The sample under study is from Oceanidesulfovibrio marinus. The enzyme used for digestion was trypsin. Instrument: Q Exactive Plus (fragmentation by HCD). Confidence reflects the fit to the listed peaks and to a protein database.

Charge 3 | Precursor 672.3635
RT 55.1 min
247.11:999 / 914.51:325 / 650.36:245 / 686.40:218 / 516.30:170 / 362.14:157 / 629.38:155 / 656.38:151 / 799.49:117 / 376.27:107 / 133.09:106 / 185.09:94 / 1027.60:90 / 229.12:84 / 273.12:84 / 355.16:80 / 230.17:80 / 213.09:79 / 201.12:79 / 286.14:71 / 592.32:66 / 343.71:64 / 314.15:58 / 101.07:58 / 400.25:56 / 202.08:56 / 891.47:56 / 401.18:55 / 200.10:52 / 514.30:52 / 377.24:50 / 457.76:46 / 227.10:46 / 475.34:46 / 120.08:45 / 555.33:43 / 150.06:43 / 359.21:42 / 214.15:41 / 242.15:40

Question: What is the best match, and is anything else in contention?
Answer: (tmt)-ASQLGLDISNAQIIDPM
P(correct): 0.99
Runners-up: -

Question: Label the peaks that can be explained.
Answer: 150.06 y1, 247.11 y2, 362.14 y3, 516.30 b3, 629.38 b4, 686.40 b5, 799.49 b6, 914.51 b7, 1027.60 b8, 185.09 internal DP-CO, 200.10 internal AQ, 201.12 internal IS, 202.08 internal SN, 213.09 internal DP, 214.15 internal QL-CO, 229.12 internal LD, 242.15 internal QL, 273.12 internal SNA, 286.14 internal GLD, 314.15 internal NAQ, 401.18 internal SNAQ, 101.07 Imm-Q, 230.17 cleaved tag

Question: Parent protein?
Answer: Phosphate acetyltransferase (E8L03_10970, A0ABX6NIH9), residues 431 to 447 (other genes whose proteins hold it: 1).